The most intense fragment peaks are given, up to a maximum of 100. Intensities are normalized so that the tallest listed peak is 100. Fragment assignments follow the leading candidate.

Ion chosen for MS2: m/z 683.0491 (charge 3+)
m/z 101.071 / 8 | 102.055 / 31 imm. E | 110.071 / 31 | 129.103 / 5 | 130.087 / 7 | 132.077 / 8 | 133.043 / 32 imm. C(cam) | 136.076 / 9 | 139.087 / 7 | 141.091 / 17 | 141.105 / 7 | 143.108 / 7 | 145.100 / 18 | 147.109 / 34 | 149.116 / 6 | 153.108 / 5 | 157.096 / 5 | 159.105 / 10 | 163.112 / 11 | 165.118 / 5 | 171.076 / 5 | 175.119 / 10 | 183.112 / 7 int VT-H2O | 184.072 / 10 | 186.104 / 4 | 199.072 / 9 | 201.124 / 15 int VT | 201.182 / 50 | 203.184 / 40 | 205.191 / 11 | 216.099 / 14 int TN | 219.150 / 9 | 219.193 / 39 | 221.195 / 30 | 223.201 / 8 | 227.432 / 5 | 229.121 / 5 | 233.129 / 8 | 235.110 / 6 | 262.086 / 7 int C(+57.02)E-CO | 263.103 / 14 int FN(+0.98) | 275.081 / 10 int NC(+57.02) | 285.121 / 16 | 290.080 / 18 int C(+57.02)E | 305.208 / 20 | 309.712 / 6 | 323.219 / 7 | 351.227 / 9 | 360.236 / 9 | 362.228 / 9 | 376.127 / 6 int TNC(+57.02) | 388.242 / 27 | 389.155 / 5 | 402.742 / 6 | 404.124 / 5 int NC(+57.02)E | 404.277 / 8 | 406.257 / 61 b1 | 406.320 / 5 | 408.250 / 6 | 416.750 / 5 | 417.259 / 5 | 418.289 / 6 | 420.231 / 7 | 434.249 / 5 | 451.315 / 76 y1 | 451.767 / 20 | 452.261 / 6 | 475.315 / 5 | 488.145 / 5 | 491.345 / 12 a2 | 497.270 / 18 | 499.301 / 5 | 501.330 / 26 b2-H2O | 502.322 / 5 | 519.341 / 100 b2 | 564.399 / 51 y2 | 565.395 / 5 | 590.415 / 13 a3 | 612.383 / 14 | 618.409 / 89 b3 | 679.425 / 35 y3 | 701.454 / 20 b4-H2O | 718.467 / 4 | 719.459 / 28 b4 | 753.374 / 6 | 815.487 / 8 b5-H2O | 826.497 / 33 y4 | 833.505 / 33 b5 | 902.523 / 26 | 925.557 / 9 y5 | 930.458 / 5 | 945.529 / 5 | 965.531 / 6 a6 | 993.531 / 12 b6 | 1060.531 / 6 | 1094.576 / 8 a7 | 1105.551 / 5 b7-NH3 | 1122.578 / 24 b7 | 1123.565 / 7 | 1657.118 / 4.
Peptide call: (+304.21)-TIVTNC(+57.02)EVFN(+0.98)LK(+304.21)
P(correct): 99%
Mods: an iTRAQ 8-plex tag on the N-terminus, carbamidomethylation on C6, deamidation on N10 and an iTRAQ 8-plex tag on K12; Share of listed intensity explained: 52%; Backbone bonds with an ion: 11 of 11; Observed mass: 2046.125 Da; Residues the ladder does not order: none

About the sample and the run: Derived from Capra hircus. Sample details: strain: Anhui white goat; material: ovary; itraq mix: prepubertal and pubertal ovaries. Digested with trypsin. Spectrometer: Q Exactive HF.